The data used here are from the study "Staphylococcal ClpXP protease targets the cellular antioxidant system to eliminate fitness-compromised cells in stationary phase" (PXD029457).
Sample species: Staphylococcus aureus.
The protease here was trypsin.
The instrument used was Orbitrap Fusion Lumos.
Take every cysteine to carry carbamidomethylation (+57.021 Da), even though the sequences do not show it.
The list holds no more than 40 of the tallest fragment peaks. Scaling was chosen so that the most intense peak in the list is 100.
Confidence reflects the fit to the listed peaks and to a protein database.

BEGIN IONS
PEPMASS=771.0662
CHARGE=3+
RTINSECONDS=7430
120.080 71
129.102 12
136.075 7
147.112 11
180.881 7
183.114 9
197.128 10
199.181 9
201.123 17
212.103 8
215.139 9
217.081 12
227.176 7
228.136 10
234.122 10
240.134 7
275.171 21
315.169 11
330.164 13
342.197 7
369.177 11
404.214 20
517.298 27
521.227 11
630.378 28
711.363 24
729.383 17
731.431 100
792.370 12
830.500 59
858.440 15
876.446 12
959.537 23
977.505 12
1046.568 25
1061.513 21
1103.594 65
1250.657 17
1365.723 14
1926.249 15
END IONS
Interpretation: IGSELGTAFANFGSEVTILEGAK
Conf.: confident
PTMs: none
Formula: C103H163N25O35
Calculated monoisotopic mass: 2310.1743 Da
Precursor mass error: +1.0 ppm
Matched intensity: 83%
Bonds covered: 13 of 22
Fragment matches: 120.080 = F immonium, 129.102 = y1-18, 147.112 = y1, 197.128 = int. TI-18, 199.181 = int. IL-28, 201.123 = y2-17, 215.139 = int. TI, 217.081 = int. SE, 227.176 = int. IL, 240.134 = b3-18, 275.171 = y3, 330.164 = int. SEL, 369.177 = b4-18, 404.214 = y4, 517.298 = y5, 630.378 = y6, 711.363 = b8-18, 729.383 = b8, 731.431 = y7, 830.500 = y8, 858.440 = b9-18, 876.446 = b9, 959.537 = y9, 1046.568 = y10, 1061.513 = b11, 1103.594 = y11, 1250.657 = y12